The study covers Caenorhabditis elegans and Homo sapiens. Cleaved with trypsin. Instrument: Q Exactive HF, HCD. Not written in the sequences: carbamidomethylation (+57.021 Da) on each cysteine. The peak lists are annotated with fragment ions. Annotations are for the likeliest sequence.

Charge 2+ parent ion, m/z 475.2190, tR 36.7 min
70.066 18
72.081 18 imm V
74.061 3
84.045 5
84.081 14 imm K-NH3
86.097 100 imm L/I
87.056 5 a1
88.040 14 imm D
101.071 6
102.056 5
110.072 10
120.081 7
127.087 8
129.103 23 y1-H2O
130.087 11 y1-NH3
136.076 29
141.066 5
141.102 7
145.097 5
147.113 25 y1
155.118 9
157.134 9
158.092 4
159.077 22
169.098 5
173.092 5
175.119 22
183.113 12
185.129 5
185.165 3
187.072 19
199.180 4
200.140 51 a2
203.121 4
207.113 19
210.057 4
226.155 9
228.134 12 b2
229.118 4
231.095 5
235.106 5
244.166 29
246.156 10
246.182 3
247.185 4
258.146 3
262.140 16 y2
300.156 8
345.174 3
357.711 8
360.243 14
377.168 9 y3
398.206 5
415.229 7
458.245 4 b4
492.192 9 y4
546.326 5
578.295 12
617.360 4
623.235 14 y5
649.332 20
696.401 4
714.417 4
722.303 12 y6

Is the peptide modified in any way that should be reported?
No.

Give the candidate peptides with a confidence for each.
NLVMDDDK [high, 99%]

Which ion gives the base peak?
The ion observed at m/z 86.097 is imm L/I. It represents the immonium ion of leucine or isoleucine.

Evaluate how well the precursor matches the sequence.
Using the theoretical m/z of 475.2184, one obtains an error of +1.3 ppm.